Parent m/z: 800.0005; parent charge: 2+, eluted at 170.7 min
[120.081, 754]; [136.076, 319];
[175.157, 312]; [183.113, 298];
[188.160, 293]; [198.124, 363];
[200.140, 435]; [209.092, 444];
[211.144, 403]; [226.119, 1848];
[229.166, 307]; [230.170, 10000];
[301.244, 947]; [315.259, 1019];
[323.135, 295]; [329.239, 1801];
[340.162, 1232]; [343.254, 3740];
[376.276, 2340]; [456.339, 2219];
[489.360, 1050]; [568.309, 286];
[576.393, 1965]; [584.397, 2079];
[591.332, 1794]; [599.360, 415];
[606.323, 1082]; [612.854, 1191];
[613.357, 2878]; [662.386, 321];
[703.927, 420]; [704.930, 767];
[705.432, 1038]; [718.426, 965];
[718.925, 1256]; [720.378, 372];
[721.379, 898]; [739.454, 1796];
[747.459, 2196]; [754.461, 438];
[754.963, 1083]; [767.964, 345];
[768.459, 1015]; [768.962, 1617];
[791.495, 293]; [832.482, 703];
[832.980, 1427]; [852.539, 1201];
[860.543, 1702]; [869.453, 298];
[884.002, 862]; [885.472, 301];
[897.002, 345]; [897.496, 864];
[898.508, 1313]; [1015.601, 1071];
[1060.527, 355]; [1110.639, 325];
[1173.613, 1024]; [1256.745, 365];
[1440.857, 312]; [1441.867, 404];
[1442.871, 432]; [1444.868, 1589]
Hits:
1) [TMT6plex]-LLQYLYSLK[TMT6plex] (99%)
Modifications: a TMT 6/10/11-plex tag on the N-terminus and a TMT 6/10/11-plex tag on K9
Formula: C72[13C]8H129N13[15N]2O18
Monoisotopic mass: 1597.9849 Da
Error: +1.0 ppm
Protein match: Protein farnesyltransferase subunit beta (FNTB, P49356)
Position in protein: 177-185
Species: Homo sapiens
Order not fixed by the main ion series: none
Labelled peaks: 376.28: y_1+, 489.36: y_2+, 576.39: y_3+, 739.45: y_4+, 852.54: y_5+, 1015.60: y_6+, 1256.75: y_8+, 343.25: b_1+, 456.34: b_2+, 584.40: b_3+, 747.46: b_4+, 860.54: b_5+, 1110.64: b_7+, 315.26: a_1+, 136.08: Imm-Y, 230.17: intact tag

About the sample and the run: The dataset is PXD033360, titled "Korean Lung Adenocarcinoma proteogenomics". The sample analysed here came from Homo sapiens. Sample conditions: material: lung tissue; clinical group: never-smoker lung adenocarcinoma without EGFR or ALK alteration; extract: tryptic peptides, high-pH reversed-phase fraction, global proteome; fraction: 12. Proteolysis was carried out with trypsin. Spectra were acquired by HCD fragmentation; the instrument was Q Exactive.